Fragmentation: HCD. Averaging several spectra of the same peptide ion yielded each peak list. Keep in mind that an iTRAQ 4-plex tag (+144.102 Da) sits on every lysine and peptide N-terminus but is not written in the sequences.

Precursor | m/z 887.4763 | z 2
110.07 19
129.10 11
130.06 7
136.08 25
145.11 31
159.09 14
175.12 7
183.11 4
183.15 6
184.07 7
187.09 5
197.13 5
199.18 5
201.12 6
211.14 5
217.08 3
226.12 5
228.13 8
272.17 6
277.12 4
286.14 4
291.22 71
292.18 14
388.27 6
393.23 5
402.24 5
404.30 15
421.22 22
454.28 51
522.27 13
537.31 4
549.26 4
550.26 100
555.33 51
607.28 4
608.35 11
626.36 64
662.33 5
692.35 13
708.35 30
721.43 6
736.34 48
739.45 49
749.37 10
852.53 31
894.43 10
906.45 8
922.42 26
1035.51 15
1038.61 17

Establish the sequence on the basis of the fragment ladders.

Precursor m/z 887.4763 at 2+ works out to 1772.938 Da neutral mass.

y ions in order from the C-terminus, measured from water plus a proton (19.018):
y1 291.22: +272.20 = K(+144.10)
y2 454.28: +163.06 = Y
y3 555.33: +101.05 = T
y4 626.36: +71.03 = A
y5 739.45: +113.09 = L/I
y6 852.53: +113.08 = L/I
y7 1038.61: +186.08 = W
Interval from the last y ion to the full peptide (MH+): 735.34 = a stretch of undetermined residues

Take a proton (1.007) as the start and read the b series from the N-terminus:
b1 292.18: +291.17 = F with the terminal +144.10
b2 421.22: +129.04 = E
b3 550.26: +129.04 = E
b4 736.34: +186.08 = W
b5 922.42: +186.08 = W
b6 1035.51: +113.09 = L/I

It matches FEEWWIIATYK, which is 1772.938 Da by calculation. These steps cannot tell L from I.

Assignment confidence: almost certain
Interpreted peaks:
ion	m/z
Y immonium	136.08
cleaved tag	145.11
W immonium	159.09
y1	291.22
b1	292.18
a2	393.23
b2	421.22
y2	454.28
a3	522.27
y3-H2O	537.31
b3	550.26
y3	555.33
y4-H2O	608.35
y4	626.36
a4	708.35
y5-H2O	721.43
b4	736.34
y5	739.45
y6	852.53
a5	894.43
b5	922.42
b6	1035.51
y7	1038.61